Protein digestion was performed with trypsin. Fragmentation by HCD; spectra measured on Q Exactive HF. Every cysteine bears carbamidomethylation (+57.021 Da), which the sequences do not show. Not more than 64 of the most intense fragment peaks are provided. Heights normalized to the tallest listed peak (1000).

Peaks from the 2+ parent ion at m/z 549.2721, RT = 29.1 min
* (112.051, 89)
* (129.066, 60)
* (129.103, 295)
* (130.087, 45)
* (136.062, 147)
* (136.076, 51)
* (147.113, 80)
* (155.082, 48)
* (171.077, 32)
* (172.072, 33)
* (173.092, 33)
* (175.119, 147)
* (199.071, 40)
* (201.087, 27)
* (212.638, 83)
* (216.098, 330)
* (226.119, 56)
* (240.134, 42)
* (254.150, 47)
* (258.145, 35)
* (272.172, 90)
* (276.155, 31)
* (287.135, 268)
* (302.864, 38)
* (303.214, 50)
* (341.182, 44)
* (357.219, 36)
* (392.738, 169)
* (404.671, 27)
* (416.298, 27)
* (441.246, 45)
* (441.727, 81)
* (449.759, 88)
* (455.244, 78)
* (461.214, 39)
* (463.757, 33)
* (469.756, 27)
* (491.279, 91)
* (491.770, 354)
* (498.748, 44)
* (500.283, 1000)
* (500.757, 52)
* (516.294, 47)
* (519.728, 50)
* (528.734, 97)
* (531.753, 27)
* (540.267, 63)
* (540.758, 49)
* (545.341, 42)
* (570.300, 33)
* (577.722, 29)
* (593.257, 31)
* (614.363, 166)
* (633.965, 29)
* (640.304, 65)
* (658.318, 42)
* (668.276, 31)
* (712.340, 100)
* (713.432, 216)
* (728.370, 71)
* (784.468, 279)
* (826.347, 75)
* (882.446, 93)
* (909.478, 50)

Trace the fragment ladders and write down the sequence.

The precursor appears at m/z 549.2721 with charge 2+; its neutral mass is 1096.530 Da.

With water plus a proton (19.018) as the starting point, the y ladder from the C-terminus reads:
y1 175.119: +156.101 = R
y2 303.214: +128.095 = K
y3 416.298: +113.084 = L/I
y4 545.341: +129.043 = E
y5 712.340: +166.999 = S(+79.97)
y7 882.446: +170.106 = a gap consistent with A + V, or G + L/I
Gap between the last y ion and the whole peptide (MH+): 215.09 = a gap consistent with N + T, or Q + S

b fragments, read from the N-terminus, starting with one proton (1.007):
b2 216.098: +215.091 = a gap consistent with N + T, or Q + S
b3 287.135: +71.037 = A

b 287.135 plus y 712.340 differs from the neutral mass plus two protons by 99.07 = V

Reading, N- to C-terminus: [215.091]AVS(+79.97)ELKR (unresolved stretches are given as masses). L stands for leucine or isoleucine, which have the same mass.

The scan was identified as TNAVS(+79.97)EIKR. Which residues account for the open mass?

Gap 215.091 -> TN (215.091)
Peptide mass: 1096.528 Da (calculated).

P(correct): 99%
Assigned peaks: y(1)+ 175.119; y(2)+ 303.214; y(3)+ 416.298; y(4)+ 545.341; y(5)+ 712.340; y(7)+ 882.446; y(7)++ 441.727; y(8)++ 498.748; b(2)+ 216.098; b(3)+ 287.135; y(5)-H3PO4+ 614.363; y(6)-H3PO4+ 713.432; y(6)-H3PO4++ 357.219; y(7)-H3PO4+ 784.468; y(7)-H3PO4++ 392.738; y(8)-H3PO4++ 449.759; b(2)-NH3+ 199.071; precursor-H3PO4++ 500.283; precursor-H2O++ 540.267; precursor-NH3++ 540.758